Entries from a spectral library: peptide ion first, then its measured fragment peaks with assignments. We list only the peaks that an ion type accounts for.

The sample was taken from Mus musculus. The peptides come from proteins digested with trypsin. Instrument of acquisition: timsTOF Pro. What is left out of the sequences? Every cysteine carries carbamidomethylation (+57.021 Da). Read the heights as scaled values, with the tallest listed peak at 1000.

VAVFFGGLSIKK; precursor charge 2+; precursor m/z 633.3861
247.145 93 <int(VF)>
262.118 54 <int(FGG)>
270.183 245 <b_3>
399.242 46 <b_4-H2O>
475.325 52 <y_4>
564.319 64 <b_5>
583.855 49 <y_11 2+>
621.338 48 <b_6>
645.429 196 <y_6>
702.451 917 <y_7>
791.438 38 <b_8>
849.520 1000 <y_8>
996.595 987 <y_9>
1095.659 621 <y_10>
Assignment confidence: very strong, 99%

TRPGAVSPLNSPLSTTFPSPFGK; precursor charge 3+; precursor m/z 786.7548
325.188 50 <int(PLN)>
412.220 46 <int(SPLN)>
448.255 66 <y_4>
486.236 82 <int(PSPFG)>
535.286 48 <y_5>
582.335 102 <b_6>
632.341 569 <y_6>
669.362 301 <b_7>
779.409 367 <y_7>
854.955 79 <b_17-H2O 2+>
855.458 140 <b_17-NH3 2+>
879.501 70 <b_9>
880.449 201 <y_8>
947.484 61 <b_19-NH3 2+>
981.503 218 <y_9>
993.550 419 <b_10>
1062.557 125 <b_11-H2O>
1068.538 230 <y_10>
1080.582 866 <b_11>
1273.677 107 <b_13-NH3>
1278.675 1000 <y_12>
1290.726 265 <b_13>
1365.705 297 <y_13>
1377.757 273 <b_14>
1460.787 144 <b_15-H2O>
1561.826 718 <b_16-H2O>
1579.844 239 <b_16>
1726.918 220 <b_17>
1910.981 125 <b_19>
2155.119 52 <b_21>
Assignment confidence: very strong, 99%

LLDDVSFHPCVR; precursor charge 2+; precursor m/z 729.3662
342.204 14 <b_3>
344.145 22 <int(LDD)>
443.217 21 <int(LDDV)>
457.230 54 <b_4>
514.246 12 <y_4-NH3>
528.304 35 <a_5>
531.270 223 <y_4>
556.305 21 <b_5>
607.281 22 <y_10-H2O 2+>
625.319 12 <b_6-H2O>
643.331 22 <b_6>
668.329 110 <y_5>
672.823 30 <y_11 2+>
720.356 29 <precursor-H2O 2+>
772.390 18 <b_7-H2O>
815.403 69 <y_6>
884.418 13 <y_7-H2O>
899.464 35 <a_8>
902.430 196 <y_7>
927.459 73 <b_8>
1001.504 92 <y_8>
1116.524 25 <y_9>
1231.555 191 <y_10>
1283.602 14 <b_11>
1457.718 1000 <precursor>
Assignment confidence: very strong, 99%

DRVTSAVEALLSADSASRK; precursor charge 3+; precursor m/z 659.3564
390.246 12 <y_3>
461.284 23 <y_4>
541.271 14 <b_5-H2O>
548.314 91 <y_5>
602.326 14 <a_6>
630.321 150 <b_6>
646.312 11 <y_6-NH3>
663.342 155 <y_6>
701.395 25 <a_7>
729.389 182 <b_7>
734.380 228 <y_7>
785.389 14 <b_16-NH3 2+>
803.403 34 <y_8-H2O>
821.412 636 <y_8>
858.433 328 <b_8>
901.478 28 <a_9>
916.480 22 <y_9-H2O>
929.469 548 <b_9>
934.496 344 <y_9>
1014.559 38 <a_10>
1042.555 293 <b_10>
1047.586 80 <y_10>
1118.619 24 <y_11>
1155.638 50 <b_11>
1829.946 12 <b_18>
1976.045 1000 <precursor>
Assignment confidence: very strong, 99%